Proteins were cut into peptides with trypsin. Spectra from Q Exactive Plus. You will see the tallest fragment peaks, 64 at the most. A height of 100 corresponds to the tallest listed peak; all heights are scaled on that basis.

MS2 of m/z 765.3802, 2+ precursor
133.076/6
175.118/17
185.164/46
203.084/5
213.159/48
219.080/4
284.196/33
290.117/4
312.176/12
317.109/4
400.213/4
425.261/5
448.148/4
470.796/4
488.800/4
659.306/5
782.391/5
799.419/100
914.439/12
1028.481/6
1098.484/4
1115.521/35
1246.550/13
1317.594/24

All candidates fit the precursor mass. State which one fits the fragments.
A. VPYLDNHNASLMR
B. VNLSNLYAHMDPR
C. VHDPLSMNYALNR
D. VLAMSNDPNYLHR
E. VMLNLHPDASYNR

The answer is D, VLAMSNDPNYLHR. Totals of matched b and y ions: 1 for A, 1 for B, 1 for C, 13 for D and 1 for E.

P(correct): 99%
Peak identities: 175.118 y1 +R | 312.176 y2 +H | 425.261 y3 +L | 799.419 y6 +PNY | 400.213 y6^2 | 914.439 y7 +D | 1028.481 y8 +N | 1115.521 y9 +S | 1246.550 y10 +M | 1317.594 y11 +A | 659.306 y11^2 | 213.159 b2 +VL | 284.196 b3 +A | 782.391 y6-NH3 | 1098.484 y9-NH3 | 185.164 a2 | 203.084 int AM | 219.080 int MS | 290.117 int AMS | 317.109 int SND | 448.148 int MSND